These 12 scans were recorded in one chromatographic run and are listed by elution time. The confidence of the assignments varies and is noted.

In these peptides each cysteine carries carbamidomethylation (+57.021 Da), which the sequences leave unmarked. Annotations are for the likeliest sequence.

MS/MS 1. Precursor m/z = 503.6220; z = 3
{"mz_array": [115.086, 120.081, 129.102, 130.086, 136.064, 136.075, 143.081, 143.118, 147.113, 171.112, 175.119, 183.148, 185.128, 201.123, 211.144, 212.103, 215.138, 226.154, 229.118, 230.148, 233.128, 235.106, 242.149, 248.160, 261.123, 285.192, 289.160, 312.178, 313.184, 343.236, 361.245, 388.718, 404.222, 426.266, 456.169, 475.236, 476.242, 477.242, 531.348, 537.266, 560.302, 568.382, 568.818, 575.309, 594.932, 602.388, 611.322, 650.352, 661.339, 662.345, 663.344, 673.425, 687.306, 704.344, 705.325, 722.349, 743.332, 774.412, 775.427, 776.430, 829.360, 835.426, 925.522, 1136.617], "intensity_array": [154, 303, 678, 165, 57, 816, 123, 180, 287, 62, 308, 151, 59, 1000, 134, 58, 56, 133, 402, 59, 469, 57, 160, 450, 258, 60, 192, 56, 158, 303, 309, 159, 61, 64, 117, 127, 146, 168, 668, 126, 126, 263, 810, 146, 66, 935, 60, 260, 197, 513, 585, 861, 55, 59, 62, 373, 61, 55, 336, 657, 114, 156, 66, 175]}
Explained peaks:
y1	147.113
y2	248.160
y3	361.245
y5	531.348
y6	602.388
y7	673.425
b7	722.349
b8	835.426
y1-H2O	129.102
y1-NH3	130.086
y2-H2O	230.148
y3-H2O	343.236
b7-NH3	705.325
internal GLA	242.149
immonium Y	136.075
Call: ANKTSYGLAAGIITK picked at isotope +1
Posterior probability: 99%
Modified residues: none
Chemical formula: C67H114N18O21
Bonds covered: 7 of 14
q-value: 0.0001
Measured neutral mass: 1507.844 Da (M+1 peak)

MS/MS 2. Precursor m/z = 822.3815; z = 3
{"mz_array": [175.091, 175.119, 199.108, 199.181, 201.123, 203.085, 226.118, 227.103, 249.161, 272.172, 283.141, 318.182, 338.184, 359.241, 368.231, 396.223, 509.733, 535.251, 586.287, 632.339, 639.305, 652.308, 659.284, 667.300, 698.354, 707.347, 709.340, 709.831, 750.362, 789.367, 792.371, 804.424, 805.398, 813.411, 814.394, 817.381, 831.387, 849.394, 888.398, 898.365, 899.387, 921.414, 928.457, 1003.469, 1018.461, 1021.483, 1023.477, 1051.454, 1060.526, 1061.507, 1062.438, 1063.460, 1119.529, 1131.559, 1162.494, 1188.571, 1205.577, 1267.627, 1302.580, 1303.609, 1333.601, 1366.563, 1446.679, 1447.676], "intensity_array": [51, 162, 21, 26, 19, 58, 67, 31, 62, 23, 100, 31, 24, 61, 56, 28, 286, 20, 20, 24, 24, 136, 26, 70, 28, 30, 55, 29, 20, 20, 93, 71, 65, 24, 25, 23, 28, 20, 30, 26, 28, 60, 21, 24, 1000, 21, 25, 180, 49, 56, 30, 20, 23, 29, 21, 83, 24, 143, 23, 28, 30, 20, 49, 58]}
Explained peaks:
y1	175.119
y3	359.241
y6	632.339
y7	792.371
y8	921.414
y9	1018.461
y9++	509.733
y10	1131.559
y11	1188.571
y13++	707.347
b2	203.085
b8	888.398
b9	1051.454
b12	1333.601
b12++	667.300
b13	1446.679
a2	175.091
internal PE-CO	199.108
internal PQ	226.118
internal PE	227.103
internal PQG	283.141
internal PQGI	396.223
internal KQDY	535.251
b13 isotope	1447.676
Call: AMEGQKQDYPQGIPECGTDALR picked at isotope +1
Posterior probability: 99%
Modified residues: only the fixed ones
Chemical formula: C102H162N30O37S2
Bonds covered: 11 of 21
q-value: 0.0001
Measured neutral mass: 2464.123 Da (M+1 peak)

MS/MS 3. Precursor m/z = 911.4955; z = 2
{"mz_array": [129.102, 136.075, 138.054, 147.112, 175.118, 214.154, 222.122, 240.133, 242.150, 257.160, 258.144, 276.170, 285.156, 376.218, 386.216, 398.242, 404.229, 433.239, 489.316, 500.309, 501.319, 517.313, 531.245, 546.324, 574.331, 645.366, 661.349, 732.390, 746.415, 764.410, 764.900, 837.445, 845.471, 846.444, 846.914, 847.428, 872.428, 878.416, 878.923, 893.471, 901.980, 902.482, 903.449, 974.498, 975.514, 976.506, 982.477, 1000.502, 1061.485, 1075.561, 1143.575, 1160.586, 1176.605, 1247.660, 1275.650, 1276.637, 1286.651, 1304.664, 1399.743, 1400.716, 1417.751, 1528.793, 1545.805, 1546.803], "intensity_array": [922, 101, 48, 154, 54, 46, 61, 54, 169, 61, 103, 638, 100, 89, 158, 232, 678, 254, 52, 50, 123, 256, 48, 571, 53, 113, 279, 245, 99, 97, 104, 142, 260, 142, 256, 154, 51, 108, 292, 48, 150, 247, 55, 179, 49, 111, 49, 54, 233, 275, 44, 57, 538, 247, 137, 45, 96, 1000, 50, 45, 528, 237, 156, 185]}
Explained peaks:
y1	147.112
y3	376.218
y4	433.239
y5	546.324
y6	661.349
y7	732.390
y8	845.471
y9	974.498
y10	1075.561
y11	1176.605
y12	1247.660
y13	1304.664
y14	1417.751
y15	1545.805
y16++	837.445
b2	276.170
b3	404.229
b4	517.313
b5	574.331
b6	645.366
b7	746.415
b9	976.506
b12	1275.650
b15	1546.803
y1-H2O	129.102
y2-H2O	257.160
y2-NH3	258.144
y13-H2O	1286.651
y14-H2O	1399.743
y14-NH3	1400.716
y15-H2O++	764.410
b3-H2O	386.216
b15-H2O	1528.793
b15-H2O++	764.900
a4	489.316
precursor-H2O++	901.980
precursor-NH3++	902.482
internal QL-CO	214.154
internal QL	242.150
Call: FKQLGATTELADLGTQK picked at isotope +1
Posterior probability: 99%
Modified residues: none
Chemical formula: C80H133N21O27
Bonds covered: 16 of 16
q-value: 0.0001
Measured neutral mass: 1820.976 Da (M+1 peak)

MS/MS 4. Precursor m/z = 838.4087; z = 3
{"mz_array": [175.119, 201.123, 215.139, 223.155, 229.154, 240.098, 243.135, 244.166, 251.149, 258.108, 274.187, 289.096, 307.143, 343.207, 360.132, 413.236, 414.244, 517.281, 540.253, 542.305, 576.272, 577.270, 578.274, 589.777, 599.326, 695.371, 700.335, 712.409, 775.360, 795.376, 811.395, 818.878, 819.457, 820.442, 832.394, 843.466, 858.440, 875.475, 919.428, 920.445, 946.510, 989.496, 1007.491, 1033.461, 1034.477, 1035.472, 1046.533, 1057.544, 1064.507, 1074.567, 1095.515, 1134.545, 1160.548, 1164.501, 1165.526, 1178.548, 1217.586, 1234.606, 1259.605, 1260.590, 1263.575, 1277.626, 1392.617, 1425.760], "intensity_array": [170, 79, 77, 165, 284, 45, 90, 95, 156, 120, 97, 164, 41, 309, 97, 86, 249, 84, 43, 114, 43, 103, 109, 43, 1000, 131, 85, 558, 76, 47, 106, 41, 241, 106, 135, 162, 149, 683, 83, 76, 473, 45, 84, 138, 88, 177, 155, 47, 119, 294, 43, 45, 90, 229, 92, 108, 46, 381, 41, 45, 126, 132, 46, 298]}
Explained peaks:
y1	175.119
y3	343.207
y4	414.244
y5	542.305
y6	599.326
y7	712.409
y8	875.475
y9	946.510
y10	1074.567
y11	1234.606
b2	258.108
b4++	243.135
b8	1007.491
b9	1064.507
b10	1178.548
b10++	589.777
b11	1277.626
b14++	818.878
y10-NH3	1057.544
y11-NH3	1217.586
b2-H2O	240.098
b6-H2O	695.371
b7-H2O	858.440
b10-H2O	1160.548
b11-H2O	1259.605
b11-NH3	1260.590
internal CQ	289.096
internal CQA	360.132
Call: EQVKEVYMGNVCQAYLGQAPAR picked at isotope +2
Posterior probability: 99%
Modified residues: only the fixed ones
Chemical formula: C108H171N31O34S2
Bonds covered: 15 of 21
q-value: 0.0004
Measured neutral mass: 2512.204 Da (M+2 peak)

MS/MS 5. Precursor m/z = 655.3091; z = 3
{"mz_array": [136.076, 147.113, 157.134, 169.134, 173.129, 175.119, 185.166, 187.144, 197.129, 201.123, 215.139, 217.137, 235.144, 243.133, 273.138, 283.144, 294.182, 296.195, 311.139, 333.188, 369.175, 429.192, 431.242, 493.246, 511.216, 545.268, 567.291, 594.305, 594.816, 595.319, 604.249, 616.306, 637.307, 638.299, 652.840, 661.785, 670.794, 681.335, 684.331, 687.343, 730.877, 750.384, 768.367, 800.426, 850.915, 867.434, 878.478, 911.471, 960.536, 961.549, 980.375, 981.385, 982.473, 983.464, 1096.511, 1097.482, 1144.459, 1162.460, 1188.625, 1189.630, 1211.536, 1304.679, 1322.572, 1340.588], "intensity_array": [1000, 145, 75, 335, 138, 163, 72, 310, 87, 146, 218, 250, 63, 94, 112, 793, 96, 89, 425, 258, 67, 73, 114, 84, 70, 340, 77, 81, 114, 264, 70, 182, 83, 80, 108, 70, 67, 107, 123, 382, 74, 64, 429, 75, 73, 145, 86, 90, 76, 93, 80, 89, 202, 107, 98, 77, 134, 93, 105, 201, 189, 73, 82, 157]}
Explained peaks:
y1	147.113
y2	294.182
y3	431.242
y4	594.305
y5	681.335
y6	768.367
y7	867.434
y8	982.473
y9	1096.511
y10	1211.536
y11	1340.588
y11++	670.794
b2	311.139
b9	1097.482
y11-H2O	1322.572
y11-H2O++	661.785
b4-H2O	493.246
a2	283.144
internal VT-CO	173.129
internal TI-CO	187.144
internal TI-H2O	197.129
internal VT	201.123
internal TI	215.139
internal IE	243.133
immonium Y	136.076
Call: FYVTIEN(deam)NDVSSYHFK
Posterior probability: 85%
Not ruled out: FYVTIENN(deam)DVSSYHFK, probability 15%
Modified residues: deamidation on N7
Chemical formula: C91H126N20O29
Bonds covered: 12 of 15
Measured neutral mass: 1962.905 Da

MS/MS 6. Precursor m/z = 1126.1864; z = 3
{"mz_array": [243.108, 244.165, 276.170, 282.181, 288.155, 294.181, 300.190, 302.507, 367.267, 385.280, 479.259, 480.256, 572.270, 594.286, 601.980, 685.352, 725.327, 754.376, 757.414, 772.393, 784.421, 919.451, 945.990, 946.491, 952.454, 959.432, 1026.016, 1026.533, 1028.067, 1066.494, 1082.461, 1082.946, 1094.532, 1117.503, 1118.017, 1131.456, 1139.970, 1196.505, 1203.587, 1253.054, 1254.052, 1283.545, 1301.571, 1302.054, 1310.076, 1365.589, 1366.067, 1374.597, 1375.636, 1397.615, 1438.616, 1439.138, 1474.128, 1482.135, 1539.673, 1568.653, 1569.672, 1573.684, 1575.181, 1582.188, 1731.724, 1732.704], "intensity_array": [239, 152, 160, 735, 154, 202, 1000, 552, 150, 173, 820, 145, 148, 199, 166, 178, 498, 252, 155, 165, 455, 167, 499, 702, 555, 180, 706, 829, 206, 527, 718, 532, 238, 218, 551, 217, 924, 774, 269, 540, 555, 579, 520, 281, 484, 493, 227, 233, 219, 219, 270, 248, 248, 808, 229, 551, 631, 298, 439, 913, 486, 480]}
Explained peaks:
y2	294.181
y4	479.259
y5	594.286
y6	725.327
y9	952.454
y10	1066.494
y12	1283.545
y15	1568.653
y16	1731.724
y20++	1082.461
y21++	1139.970
y22++	1196.505
y23++	1253.054
y24++	1310.076
y26++	1438.616
y27++	1482.135
y29++	1582.188
b3	300.190
b7	757.414
y2-H2O	276.170
y21-NH3++	1131.456
y24-NH3++	1301.571
y25-NH3++	1365.589
y29-NH3++	1573.684
b3-H2O	282.181
internal QN	243.108
internal SLS	288.155
Call: LVSLSEQNLIDCSGKYGNNGCNGGLMDNAFK picked at isotope +1
Posterior probability: 99%
Modified residues: only the fixed ones
Chemical formula: C140H223N41O50S3
Bonds covered: 18 of 30
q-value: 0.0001
Measured neutral mass: 3375.537 Da (M+1 peak)

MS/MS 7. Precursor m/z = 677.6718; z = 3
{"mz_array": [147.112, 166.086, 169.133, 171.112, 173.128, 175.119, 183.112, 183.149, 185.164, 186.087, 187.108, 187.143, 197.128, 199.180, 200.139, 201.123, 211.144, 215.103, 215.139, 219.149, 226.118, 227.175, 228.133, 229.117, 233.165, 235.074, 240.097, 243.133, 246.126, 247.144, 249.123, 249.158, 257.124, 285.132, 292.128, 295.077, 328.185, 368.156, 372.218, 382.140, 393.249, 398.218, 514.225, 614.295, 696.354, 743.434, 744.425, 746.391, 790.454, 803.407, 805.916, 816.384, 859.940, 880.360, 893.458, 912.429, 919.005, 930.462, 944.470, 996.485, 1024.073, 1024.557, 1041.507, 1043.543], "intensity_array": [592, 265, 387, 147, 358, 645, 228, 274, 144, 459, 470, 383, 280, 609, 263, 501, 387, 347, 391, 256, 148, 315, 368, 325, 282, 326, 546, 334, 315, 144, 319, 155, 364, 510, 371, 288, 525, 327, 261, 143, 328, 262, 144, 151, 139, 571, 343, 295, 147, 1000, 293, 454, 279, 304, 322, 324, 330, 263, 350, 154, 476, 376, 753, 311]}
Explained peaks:
y1	175.119
y3++	226.118
y4	614.295
y6	816.384
y8	1041.507
b3	292.128
Call: AGYVIENLEPQTTYEFR picked at isotope +1
Posterior probability: 70%
Not ruled out: DVLIYHKQEHDLNIM(ox)F, probability 15%; anything else, probability 15%
Measured neutral mass: 2029.994 Da (M+1 peak)

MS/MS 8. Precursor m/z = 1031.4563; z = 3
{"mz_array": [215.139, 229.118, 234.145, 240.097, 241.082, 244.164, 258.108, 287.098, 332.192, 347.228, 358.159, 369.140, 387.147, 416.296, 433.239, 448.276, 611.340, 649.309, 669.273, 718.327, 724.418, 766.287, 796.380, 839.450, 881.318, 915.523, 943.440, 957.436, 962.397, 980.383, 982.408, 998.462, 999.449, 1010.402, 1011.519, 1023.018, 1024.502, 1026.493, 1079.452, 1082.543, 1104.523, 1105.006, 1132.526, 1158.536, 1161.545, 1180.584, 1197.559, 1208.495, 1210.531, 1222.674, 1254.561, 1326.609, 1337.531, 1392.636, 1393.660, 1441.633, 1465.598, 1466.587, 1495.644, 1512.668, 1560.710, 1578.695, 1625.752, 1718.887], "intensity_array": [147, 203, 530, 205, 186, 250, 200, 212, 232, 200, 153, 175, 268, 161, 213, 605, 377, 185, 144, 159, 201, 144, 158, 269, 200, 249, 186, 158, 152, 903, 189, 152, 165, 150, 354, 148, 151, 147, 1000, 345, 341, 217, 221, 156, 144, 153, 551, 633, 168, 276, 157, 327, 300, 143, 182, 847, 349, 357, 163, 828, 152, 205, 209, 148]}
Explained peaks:
y2	234.145
y3	347.228
y4	448.276
y5	611.340
y6	724.418
y7	839.450
y9	1082.543
y10	1197.559
y11	1326.609
y12	1441.633
y13	1512.668
y14	1625.752
b6	766.287
b7	881.318
b8	980.383
b9	1079.452
b10	1208.495
b11	1337.531
b11++	669.273
b12	1465.598
y13-NH3	1495.644
internal TL	215.139
internal VE	229.118
internal EQ-H2O	240.097
internal EQ	258.108
internal VEE	358.159
Call: KDEDYDDVVEEQLADEDNEDLYTLSK picked at isotope +2
Posterior probability: 99%
Modified residues: none
Chemical formula: C130H196N30O57
Bonds covered: 18 of 25
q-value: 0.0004
Measured neutral mass: 3091.347 Da (M+2 peak)

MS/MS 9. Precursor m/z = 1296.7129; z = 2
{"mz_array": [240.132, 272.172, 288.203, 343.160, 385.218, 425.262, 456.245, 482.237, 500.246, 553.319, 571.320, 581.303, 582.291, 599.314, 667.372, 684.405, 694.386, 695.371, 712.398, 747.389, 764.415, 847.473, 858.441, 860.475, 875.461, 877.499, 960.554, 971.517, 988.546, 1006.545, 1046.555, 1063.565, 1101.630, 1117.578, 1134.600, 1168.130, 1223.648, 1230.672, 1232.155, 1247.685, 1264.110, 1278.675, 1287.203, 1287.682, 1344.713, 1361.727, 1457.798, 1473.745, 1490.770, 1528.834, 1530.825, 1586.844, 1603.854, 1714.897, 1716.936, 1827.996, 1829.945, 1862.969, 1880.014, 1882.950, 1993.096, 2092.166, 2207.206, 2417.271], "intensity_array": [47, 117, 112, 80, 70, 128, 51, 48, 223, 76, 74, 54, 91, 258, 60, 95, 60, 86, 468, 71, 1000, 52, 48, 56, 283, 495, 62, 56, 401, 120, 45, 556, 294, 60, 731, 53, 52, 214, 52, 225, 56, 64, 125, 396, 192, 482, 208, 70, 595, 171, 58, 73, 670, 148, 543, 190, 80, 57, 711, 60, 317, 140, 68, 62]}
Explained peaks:
y2	288.203
y3	425.262
y4	553.319
y6	764.415
y7	877.499
y8	1006.545
y9	1063.565
y10	1134.600
y11	1247.685
y12	1361.727
y13	1490.770
y14	1603.854
y15	1716.936
y16	1880.014
y17	1993.096
y18	2092.166
y20++	1168.130
y21++	1232.155
b3	385.218
b4	500.246
b5	599.314
b6	712.398
b7	875.461
b8	988.546
b9	1101.630
b10	1230.672
b11	1344.713
b12	1457.798
b13	1528.834
b15	1714.897
b16	1827.996
b21	2417.271
y6-NH3	747.389
y7-NH3	860.475
y10-NH3	1117.578
y13-NH3	1473.745
y16-NH3	1862.969
y21-NH3++	1223.648
b2-NH3	240.132
b4-H2O	482.237
b5-H2O	581.303
b5-NH3	582.291
b6-H2O	694.386
b6-NH3	695.371
b7-NH3	858.441
b8-NH3	971.517
a5	571.320
a6	684.405
a8	960.554
precursor-H2O++	1287.203
precursor-NH3++	1287.682
internal QDV	343.160
internal QDVI	456.245
Call: KQQDVIYLLENIAGELPNQHLR picked at isotope +1
Posterior probability: 99%
Modified residues: none
Chemical formula: C115H187N33O35
Bonds covered: 20 of 21
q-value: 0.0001
Measured neutral mass: 2591.411 Da (M+1 peak)

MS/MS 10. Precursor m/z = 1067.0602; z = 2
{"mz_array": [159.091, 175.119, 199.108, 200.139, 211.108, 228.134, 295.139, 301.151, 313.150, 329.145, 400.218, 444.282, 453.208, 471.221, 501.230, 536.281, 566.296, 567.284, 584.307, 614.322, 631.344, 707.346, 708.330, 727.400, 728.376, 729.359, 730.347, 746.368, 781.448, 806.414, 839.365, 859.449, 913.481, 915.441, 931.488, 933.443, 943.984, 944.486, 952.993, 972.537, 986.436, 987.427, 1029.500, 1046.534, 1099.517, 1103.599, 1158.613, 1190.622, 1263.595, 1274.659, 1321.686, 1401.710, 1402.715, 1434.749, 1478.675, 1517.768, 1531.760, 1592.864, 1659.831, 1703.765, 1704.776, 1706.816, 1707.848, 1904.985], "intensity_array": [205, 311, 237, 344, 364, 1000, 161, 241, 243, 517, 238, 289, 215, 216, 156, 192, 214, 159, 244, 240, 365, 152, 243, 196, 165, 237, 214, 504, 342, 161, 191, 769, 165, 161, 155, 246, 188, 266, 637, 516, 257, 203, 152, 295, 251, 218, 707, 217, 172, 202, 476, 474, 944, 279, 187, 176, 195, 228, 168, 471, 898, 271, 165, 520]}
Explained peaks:
y7	631.344
y8	746.368
y9	859.449
y10	972.537
y11	1158.613
y12	1321.686
y13	1434.749
y18	1904.985
y18++	952.993
b2	228.134
b17++	943.984
y7-NH3	614.322
y18-NH3++	944.486
b2-NH3	211.108
a2	200.139
internal PTN-H2O	295.139
internal PTN	313.150
internal PTNGT	471.221
internal PTNGTL	584.307
immonium W	159.091
Call: VQPTNGTLYWILDKDAAGGL picked at isotope +1
Posterior probability: 90%
Modified residues: none
Chemical formula: C97H150N24O30
Bonds covered: 9 of 19
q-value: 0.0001
Measured neutral mass: 2132.106 Da (M+1 peak)

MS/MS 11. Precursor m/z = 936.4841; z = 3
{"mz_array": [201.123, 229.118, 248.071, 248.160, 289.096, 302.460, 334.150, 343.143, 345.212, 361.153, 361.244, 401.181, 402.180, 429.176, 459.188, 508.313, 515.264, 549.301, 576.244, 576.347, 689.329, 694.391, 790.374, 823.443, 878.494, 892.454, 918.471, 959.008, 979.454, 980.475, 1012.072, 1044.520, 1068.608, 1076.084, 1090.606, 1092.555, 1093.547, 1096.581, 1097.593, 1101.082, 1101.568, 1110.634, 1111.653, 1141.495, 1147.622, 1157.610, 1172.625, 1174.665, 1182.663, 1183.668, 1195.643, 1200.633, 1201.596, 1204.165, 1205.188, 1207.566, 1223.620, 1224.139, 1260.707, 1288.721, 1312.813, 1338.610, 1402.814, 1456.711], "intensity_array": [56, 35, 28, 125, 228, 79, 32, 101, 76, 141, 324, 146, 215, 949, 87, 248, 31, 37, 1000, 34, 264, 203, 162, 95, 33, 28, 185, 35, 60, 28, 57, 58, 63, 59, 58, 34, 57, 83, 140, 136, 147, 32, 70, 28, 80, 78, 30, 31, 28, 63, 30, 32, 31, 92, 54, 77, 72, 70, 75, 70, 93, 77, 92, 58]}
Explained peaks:
y2	248.160
y3	345.212
y20++	1101.082
y21++	1157.610
b2	248.071
b3	361.153
y4-NH3++	229.118
y9-NH3	1068.608
y20-NH3++	1092.555
b3-H2O	343.143
Call: CSLMLGDIVETETAISKLEQLEPTK picked at isotope +2
Posterior probability: 65%
Not ruled out: anything else, probability 35%
Measured neutral mass: 2806.430 Da (M+2 peak)

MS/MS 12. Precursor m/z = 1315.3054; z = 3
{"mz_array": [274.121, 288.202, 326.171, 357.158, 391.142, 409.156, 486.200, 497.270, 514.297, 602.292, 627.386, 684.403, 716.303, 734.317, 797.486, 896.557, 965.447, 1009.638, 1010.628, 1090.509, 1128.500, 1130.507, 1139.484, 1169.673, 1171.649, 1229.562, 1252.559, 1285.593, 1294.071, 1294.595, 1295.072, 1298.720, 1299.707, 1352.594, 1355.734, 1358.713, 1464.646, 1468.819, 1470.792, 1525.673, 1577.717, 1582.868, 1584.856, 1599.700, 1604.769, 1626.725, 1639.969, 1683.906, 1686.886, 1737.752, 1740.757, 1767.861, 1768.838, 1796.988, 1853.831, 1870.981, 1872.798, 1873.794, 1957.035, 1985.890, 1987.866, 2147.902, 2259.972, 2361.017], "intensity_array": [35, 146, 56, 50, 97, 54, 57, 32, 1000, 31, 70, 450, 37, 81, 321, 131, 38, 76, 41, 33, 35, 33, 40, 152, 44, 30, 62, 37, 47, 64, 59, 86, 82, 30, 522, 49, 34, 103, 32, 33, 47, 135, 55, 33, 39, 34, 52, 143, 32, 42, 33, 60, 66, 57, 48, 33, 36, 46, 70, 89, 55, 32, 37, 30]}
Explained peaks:
y2	288.202
y4	514.297
y5	627.386
y6	684.403
y7	797.486
y8	896.557
y9	1009.638
y10	1169.673
y11	1298.720
y12	1355.734
y13	1468.819
y14	1582.868
y15	1683.906
y16	1796.988
y17	1957.035
y28++	1604.769
b3	409.156
b6	734.317
b14	1599.700
b16	1872.798
b17	1985.890
b22++	1294.071
y4-NH3	497.270
b3-H2O	391.142
b6-H2O	716.303
b22-NH3++	1285.593
internal CL	274.121
internal PVE	326.171
internal CPV	357.158
internal CPVE	486.200
b16 isotope	1873.794
Call: FTCPVEPSGQHEETCLLCLTNLGECLVLGIPELR picked at isotope +2
Posterior probability: 90%
Not ruled out: FTCPVEPSGQ(deam)HEETCLLCLTNLGECLVLGIPELR picked at isotope +1, probability 5%
Modified residues: only the fixed ones
Chemical formula: C169H273N45O55S4
Bonds covered: 19 of 33
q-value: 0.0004
Measured neutral mass: 3942.894 Da (M+2 peak)

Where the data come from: Species of origin: Nasonia vitripennis. Tissues crushed in liquid nitrogen, lysed in PBS with 0.1% SDS and protease inhibitors; 15 µg short-run SDS-PAGE, single band in-gel reduced, alkylated, trypsin-digested; label-free nanoLC-MS/MS on Q Exactive HF. Proteins were digested with trypsin. MS used: Q Exactive HF.